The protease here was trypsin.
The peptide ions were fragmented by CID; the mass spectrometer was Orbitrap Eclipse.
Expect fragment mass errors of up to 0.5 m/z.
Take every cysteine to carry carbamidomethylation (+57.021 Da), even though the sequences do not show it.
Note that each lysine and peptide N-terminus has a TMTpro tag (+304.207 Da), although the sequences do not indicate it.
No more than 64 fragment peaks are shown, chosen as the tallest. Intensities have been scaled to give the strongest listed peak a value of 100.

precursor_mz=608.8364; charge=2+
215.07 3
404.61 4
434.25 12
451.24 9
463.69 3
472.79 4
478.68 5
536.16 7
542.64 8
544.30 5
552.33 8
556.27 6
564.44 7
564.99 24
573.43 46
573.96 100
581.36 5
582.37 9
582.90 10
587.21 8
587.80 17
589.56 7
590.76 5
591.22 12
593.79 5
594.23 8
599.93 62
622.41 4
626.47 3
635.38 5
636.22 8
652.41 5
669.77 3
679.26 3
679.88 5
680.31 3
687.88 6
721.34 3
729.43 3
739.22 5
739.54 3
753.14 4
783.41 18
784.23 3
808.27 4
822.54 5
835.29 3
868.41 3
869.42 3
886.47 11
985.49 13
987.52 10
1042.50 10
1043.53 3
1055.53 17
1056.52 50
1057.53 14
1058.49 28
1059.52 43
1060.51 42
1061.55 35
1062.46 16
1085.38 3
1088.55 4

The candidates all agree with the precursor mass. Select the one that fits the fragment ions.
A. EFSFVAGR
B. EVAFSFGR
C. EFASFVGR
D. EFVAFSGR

Result: C, EFASFVGR. Matched b and y fragment ions: 6 for A, 4 for B, 11 for C and 7 for D.

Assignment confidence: 0.99
Assigned peaks: 215.07 [y2-NH3], 434.25 [b1], 581.36 [b2], 599.93 [prec-H2O(2+)], 652.41 [b3], 721.34 [b4-H2O], 783.41 [y7], 784.23 [y7+i], 868.41 [b5-H2O], 886.47 [b5], 985.49 [b6], 1042.50 [b7], 1043.53 [b7+i]